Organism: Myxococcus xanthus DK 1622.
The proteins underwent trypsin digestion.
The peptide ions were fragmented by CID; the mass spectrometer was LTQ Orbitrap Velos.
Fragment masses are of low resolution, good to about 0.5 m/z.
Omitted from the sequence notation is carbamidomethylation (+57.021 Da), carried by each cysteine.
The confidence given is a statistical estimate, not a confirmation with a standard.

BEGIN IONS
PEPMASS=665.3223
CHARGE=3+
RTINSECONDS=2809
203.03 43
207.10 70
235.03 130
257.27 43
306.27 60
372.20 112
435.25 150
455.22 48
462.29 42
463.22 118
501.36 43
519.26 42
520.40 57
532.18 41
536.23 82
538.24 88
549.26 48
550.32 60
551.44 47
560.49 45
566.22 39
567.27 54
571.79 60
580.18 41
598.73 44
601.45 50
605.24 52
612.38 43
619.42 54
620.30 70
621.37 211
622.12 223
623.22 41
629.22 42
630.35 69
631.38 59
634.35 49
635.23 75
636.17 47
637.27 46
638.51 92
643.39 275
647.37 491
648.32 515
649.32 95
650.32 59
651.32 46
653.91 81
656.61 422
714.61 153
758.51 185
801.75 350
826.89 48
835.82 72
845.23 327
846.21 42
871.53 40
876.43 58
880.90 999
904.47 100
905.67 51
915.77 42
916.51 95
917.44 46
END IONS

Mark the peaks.
y4 = 520.40 | y5 +Q = 648.32 | y9++ = 571.79 | y10++ +V = 621.37 | y12++ +AD = 714.61 | y14++ +SS = 801.75 | y15++ +S = 845.23 | y16++ +A = 880.90 | b2 +YA = 235.03 | b3 +A = 306.27 | b6 +SSS = 567.27 | b7 +A = 638.51 | y5-H2O = 630.35 | b6-H2O = 549.26 | b7-H2O = 620.30 | a2 = 207.10 | y5 M+1 = 649.32

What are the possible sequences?
YAASSSADVRPQLQEESR
Confidence: near certain, 99%

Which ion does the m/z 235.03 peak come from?
The ion b2 accounts for m/z 235.03: the first 2 residues (YA), charge 1+.

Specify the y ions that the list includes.
y4, y5, y9, y10, y12, y14, y15 and y16.

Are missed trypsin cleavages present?
No.